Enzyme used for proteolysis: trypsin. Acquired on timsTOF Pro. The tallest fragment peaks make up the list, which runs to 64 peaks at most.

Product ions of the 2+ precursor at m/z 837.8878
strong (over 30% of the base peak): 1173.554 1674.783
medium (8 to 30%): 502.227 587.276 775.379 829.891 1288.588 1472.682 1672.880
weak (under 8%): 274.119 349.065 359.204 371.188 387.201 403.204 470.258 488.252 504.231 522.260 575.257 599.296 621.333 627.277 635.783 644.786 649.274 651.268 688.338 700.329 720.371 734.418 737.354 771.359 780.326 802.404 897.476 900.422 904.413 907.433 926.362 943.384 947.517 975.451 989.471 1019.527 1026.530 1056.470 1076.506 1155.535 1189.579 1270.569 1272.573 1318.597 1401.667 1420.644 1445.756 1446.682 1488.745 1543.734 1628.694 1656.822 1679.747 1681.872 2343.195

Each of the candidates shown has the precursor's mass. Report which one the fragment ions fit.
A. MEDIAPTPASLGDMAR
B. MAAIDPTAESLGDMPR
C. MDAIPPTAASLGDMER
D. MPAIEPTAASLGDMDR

B - MAAIDPTAESLGDMPR. Matched b and y fragment ions: 1 for A, 21 for B, 1 for C and 3 for D.

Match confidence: 99%
Annotation: 1674.783 -> precursor | 1173.554 -> y(11) | 1288.588 -> y(12) | 502.227 -> b(5) | 587.276 -> y(11)^2 | 1472.682 -> y(14) | 775.379 -> y(7) | 387.201 -> b(4) | 904.413 -> y(8) | 1543.734 -> y(15) | 1401.667 -> y(13) | 575.257 -> y(5) | 274.119 -> b(3) | 688.338 -> y(6) | 1076.506 -> y(10) | 644.786 -> y(12)^2 | 975.451 -> y(9) | 1155.535 -> y(11)-H2O | 1272.573 -> b(13) | 403.204 -> y(3) | 771.359 -> b(8) | 371.188 -> AAID internal | 1270.569 -> y(12)-H2O | 599.296 -> b(6) | 635.783 -> y(12)-H2O^2 | 900.422 -> b(9) | 700.329 -> b(7)